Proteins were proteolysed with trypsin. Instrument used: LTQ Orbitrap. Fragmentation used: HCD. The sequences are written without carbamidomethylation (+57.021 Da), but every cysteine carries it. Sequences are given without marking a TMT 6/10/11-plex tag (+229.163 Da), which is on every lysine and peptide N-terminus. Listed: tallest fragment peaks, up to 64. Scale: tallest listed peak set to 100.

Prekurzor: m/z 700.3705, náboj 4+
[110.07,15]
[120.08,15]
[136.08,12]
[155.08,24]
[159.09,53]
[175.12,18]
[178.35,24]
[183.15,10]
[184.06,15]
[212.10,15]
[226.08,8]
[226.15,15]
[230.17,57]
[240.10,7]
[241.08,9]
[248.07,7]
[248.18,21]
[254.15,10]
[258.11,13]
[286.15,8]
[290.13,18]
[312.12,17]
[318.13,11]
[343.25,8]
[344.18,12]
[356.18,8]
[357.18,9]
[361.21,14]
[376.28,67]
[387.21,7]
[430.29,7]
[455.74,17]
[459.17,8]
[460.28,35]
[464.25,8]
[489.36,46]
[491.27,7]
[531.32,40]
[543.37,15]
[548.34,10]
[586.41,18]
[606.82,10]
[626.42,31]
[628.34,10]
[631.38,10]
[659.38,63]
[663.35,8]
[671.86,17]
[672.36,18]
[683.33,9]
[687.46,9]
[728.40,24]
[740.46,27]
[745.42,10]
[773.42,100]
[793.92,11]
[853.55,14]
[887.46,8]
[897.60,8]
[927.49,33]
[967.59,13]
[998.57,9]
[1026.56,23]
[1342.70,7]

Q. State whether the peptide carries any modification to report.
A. No, none to report.

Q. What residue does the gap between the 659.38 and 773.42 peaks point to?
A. The residue mass of asparagine (N) is 114.04, which matches the gap of 114.04.

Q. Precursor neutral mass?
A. 2797.453 Da, the result of (m/z minus 1.00728) times 4.

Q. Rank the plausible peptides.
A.
* MVAQNPGVWMLSCQNLNHLK [high, 99%]

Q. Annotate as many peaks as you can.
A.
  110.07 Imm-H
  155.08 int PG
  159.09 Imm-W
  212.10 int NP
  230.17 intact tag
  248.07 int SC
  254.15 int PGV
  286.15 int VW
  290.13 int WM-CO
  318.13 int WM
  361.21 b1
  376.28 y1
  460.28 b2
  489.36 y2
  531.32 b3
  626.42 y3
  628.34 y8^2
  631.38 a4
  659.38 b4
  663.35 y9-NH3^2
  671.86 y9^2
  672.36 y9^2 isotope
  728.40 y10^2
  740.46 y4
  745.42 a5
  773.42 b5
  793.92 y11^2
  853.55 y5
  927.49 b7
  967.59 y6
  998.57 a8
  1026.56 b8
  1342.70 y9

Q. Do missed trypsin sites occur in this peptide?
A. Zero.

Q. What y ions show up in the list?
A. y1, y2, y3, y4, y5, y6, y8, y9, y10 and y11.

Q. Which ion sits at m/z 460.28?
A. For m/z 460.28, the assignment is b2: the first 2 residues (MV), charge 1+.